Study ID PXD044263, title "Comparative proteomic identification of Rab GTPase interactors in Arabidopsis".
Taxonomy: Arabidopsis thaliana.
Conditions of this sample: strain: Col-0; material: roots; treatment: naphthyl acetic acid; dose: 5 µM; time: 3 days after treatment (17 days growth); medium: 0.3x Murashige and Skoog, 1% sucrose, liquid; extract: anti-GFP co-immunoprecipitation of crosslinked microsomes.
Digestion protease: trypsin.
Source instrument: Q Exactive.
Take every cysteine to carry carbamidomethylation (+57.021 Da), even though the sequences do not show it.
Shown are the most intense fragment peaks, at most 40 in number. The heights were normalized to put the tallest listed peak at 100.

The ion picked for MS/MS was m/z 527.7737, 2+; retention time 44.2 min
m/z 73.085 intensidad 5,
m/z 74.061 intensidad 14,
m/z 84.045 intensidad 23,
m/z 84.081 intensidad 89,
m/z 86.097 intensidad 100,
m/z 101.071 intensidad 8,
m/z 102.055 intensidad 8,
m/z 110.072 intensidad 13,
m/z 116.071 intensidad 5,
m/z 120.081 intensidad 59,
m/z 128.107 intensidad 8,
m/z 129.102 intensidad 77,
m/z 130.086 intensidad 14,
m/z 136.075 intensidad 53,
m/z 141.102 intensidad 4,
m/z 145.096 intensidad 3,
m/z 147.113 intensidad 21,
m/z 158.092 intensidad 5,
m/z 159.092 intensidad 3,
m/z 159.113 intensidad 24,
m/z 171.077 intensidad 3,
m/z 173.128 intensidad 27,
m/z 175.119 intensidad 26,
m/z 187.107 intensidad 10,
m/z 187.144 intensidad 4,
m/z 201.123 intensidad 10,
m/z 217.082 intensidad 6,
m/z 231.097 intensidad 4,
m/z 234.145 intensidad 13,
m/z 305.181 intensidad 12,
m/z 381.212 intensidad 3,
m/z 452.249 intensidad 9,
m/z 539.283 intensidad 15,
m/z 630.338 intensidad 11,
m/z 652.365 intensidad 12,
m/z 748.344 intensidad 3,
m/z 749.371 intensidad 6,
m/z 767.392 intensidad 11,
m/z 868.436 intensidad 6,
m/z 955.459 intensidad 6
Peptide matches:
  VSTDLSFASK (confidence 0.99)
PTMs: none
Chemical formula: C46H75N11O17
Bonds covered: 8 of 9
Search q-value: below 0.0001
Measured neutral mass: 1053.533 Da
Stretches of unproven order: V1-S2
Peak assignments:
- L/I immonium, 86.097
- K-NH3 immonium, 84.081
- y1-H2O+, 129.102
- F immonium, 120.081
- int. LS-CO, 173.128
- a2+, 159.113
- y1+, 147.113
- y5+, 539.283
- T immonium, 74.061
- y1-NH3+, 130.086
- y2+, 234.145
- y3+, 305.181
- y6+, 652.365
- y7+, 767.392
- b2+, 187.107
- int. LS, 201.123
- y4+, 452.249
- y8+, 868.436
- int. TD, 217.082